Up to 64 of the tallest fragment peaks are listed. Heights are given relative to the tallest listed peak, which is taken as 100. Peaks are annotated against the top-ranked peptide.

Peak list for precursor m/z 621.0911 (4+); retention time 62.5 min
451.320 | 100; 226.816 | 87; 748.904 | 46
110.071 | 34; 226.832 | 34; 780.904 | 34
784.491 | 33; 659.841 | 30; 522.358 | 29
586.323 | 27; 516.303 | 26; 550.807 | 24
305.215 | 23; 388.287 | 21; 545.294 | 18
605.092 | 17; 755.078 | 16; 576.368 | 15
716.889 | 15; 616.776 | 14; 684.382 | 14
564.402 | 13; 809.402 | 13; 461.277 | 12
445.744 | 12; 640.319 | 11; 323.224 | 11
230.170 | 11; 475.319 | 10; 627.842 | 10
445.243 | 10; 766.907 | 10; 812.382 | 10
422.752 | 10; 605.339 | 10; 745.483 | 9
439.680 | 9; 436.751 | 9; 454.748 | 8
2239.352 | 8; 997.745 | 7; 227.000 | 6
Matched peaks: 451.320 -> y1 +K[+304.2071] | 564.402 -> y2 +I | 784.491 -> y4 +YG | 461.277 -> y5++ +H | 436.751 -> b5++ | 550.807 -> b7++ +LD | 586.323 -> b8++ +A | 659.841 -> b9++ +M[+15.9949] | 780.904 -> b11++ +LE | 605.092 -> precursor-CH4SO++++ | 110.071 -> imm(H) | 305.215 -> cleaved tag | 605.339 -> precursor-CH4SO++++ isotope
Leading candidate: [+304.2071]-GREPQLDAM[+15.9949]LEHYGIK[+304.2071] (0.99)
Molecular formula: C97[13C]14H179N25[15N]4O32S
Mass error: +0.4 ppm
Intensity explained: 42%
Bond coverage: 8 of 15
Neutral mass: 2480.335 Da
Stretches of unproven order: G1-Q5, L6-D7, L10-E11, Y13-G14

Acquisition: Digest: trypsin. The mass spectrometer was Orbitrap Fusion Lumos.